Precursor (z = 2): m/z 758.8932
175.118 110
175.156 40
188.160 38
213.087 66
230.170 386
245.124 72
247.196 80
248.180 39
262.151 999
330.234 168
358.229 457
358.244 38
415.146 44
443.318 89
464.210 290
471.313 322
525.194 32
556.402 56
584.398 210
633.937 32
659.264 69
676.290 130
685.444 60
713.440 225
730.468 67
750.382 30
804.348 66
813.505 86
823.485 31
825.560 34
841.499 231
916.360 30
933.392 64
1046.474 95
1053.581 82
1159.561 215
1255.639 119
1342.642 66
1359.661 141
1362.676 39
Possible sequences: {"[TMT6plex]-QLLEQPDSDSR": "99%"}
Elemental formula: C60[13C]4H106N17[15N]O24
Share of listed intensity explained: 88%
Bond coverage: 8 of 10
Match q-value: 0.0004
Protein: Utrophin (Utrn, E9Q6R7)
Location: 3349-3359
Peaks accounted for: 175.12 = y1; 213.09 = internal-PD; 230.17 = tag ion; 245.12 = y2-NH3; 262.15 = y2; 330.23 = a1; 358.23 = b1; 415.15 = internal-PDSD; 443.32 = a2; 464.21 = y4; 471.31 = b2; 556.40 = a3; 584.40 = b3; 659.26 = y6-NH3; 676.29 = y6; 685.44 = a4; 713.44 = b4; 750.38 = p-NH3^2; 804.35 = y7; 813.51 = a5; 823.49 = b5-H2O; 841.50 = b5; 916.36 = y8-NH3; 933.39 = y8; 1046.47 = y9; 1053.58 = b7; 1159.56 = y10; 1255.64 = b9

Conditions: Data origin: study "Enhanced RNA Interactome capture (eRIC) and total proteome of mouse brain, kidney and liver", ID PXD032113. Species of origin: Mus musculus. Sample conditions: strain: C57BL/6J; genotype: wild type. Proteolysis: trypsin. The instrument used was Orbitrap Fusion Lumos.